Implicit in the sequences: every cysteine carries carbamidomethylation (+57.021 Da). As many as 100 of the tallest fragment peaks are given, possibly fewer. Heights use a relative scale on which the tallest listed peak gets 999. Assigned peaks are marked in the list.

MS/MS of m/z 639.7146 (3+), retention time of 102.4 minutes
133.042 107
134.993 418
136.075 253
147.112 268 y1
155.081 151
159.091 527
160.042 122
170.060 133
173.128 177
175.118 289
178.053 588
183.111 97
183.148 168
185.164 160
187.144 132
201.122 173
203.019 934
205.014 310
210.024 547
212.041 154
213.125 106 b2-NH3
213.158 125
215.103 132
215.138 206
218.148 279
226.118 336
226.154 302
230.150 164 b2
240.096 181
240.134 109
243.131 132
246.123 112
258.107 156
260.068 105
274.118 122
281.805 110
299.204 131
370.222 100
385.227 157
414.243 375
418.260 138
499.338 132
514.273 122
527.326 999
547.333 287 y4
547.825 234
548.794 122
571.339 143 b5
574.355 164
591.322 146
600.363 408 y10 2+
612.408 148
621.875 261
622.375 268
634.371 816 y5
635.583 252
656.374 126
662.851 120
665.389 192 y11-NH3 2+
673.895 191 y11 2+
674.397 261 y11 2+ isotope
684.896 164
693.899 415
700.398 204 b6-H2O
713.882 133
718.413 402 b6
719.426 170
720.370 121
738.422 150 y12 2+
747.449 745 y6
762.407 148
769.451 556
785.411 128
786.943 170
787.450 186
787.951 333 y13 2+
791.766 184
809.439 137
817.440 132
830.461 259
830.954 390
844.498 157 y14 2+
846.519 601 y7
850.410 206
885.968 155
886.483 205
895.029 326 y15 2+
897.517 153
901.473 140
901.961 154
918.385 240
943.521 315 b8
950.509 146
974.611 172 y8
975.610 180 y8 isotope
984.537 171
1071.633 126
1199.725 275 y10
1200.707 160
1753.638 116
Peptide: KTLVEFPQKVLSPFRK (99%)
Modifications: none; Chemical formula: C91H149N23O22; Backbone bonds with an ion: 12 of 15; Precursor neutral mass: 1916.122 Da; Order taken from the database: P7-Q8, P13-R15
Likely also present: GRTVIIEQSWGSPKVTKDGVTVAK (4+), giving y2 218.15, b4 414.24, b5 527.33, y6 574.36, b7 769.45, b8 897.52

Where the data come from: Organisms in this study: Homo sapiens and Mus musculus. Protein digestion was performed with trypsin. Instrument of acquisition: Q Exactive.